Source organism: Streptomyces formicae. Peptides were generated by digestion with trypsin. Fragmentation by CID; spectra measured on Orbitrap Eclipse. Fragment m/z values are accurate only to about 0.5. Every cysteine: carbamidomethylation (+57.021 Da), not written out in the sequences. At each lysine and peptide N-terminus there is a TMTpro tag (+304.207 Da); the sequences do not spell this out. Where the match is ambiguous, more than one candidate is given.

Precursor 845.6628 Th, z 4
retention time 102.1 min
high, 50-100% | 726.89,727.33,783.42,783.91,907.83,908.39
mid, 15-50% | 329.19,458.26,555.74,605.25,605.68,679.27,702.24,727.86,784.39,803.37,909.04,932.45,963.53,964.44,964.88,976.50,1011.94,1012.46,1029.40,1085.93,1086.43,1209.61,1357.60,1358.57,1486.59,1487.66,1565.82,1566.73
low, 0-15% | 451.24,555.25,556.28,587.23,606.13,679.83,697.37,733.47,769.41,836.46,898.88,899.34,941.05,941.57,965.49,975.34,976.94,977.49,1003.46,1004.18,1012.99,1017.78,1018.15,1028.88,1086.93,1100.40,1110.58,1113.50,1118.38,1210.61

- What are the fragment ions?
  y3	329.19
y4	458.26
y5	587.23
y13^2	679.27
y6	702.24
b9^2	726.89
b3	733.47
b10^2	783.42
y7	803.37
y18-H2O^2	898.88
y18^2	908.39
y8	932.45
b13^2	941.05
b5	963.53
y19^2	964.44
b14^2	976.50
y9	1003.46
b15^2	1012.46
y20^2	1029.40
y21^2	1085.93
y10-H2O	1100.40
b6	1110.58
y10	1118.38
b7	1209.61
b7 13C	1210.61
y13	1357.60
y13 13C	1358.57
b10	1565.82
b10 13C	1566.73

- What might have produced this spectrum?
  WIETEFVNEIPAFAAPAADAETDEEPGR
Assignment confidence: 0.99

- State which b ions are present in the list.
  b3, b5, b6, b7, b9, b10, b13, b14 and b15.

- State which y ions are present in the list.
  y3, y4, y5, y6, y7, y8, y9, y10, y13, y18, y19, y20 and y21.